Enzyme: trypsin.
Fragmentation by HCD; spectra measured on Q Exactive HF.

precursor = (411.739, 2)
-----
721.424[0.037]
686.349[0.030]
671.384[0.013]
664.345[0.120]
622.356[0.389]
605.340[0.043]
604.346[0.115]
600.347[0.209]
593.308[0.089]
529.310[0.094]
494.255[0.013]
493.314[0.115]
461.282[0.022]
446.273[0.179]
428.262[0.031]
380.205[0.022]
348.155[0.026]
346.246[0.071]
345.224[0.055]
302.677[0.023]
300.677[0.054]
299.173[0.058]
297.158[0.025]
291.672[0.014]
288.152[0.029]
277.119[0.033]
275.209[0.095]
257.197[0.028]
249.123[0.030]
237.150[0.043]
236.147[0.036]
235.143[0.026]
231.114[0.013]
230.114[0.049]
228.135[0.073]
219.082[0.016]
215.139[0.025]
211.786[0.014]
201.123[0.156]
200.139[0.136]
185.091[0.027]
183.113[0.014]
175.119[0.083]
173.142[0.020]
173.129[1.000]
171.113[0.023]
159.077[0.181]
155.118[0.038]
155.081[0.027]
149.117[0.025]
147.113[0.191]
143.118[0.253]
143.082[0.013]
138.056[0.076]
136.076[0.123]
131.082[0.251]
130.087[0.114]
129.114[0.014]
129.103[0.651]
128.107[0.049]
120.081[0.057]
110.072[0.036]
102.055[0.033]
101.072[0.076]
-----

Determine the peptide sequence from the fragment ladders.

The precursor at m/z 411.739, charge 2+, has a neutral mass of 821.463 Da.

y series from the C-terminal end, starting value H2O + H+ (19.018):
y1 147.113: +128.095 = K
y2 275.209: +128.096 = K
y3 346.246: +71.037 = A
y4 493.314: +147.068 = F
y5 622.356: +129.042 = E
y6 721.424: +99.068 = V
The whole peptide (MH+) lies 101.05 above the last y ion, matching T

Calculated mass 821.465 Da; matched peptide TVEFAKK.

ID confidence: confident, 99%
Annotated peaks: Imm-E 102.055 | Imm-F 120.081 | y1-H2O 129.103 | y1-NH3 130.087 | y1 147.113 | a2 173.129 | b2-H2O 183.113 | internal AK 200.139 | b2 201.123 | internal EF-CO 249.123 | y2-H2O 257.197 | y2 275.209 | internal EF 277.119 | y5-H2O++ 302.677 | y3 346.246 | internal EFA 348.155 | y4 493.314 | y5-H2O 604.346 | y5 622.356 | y6 721.424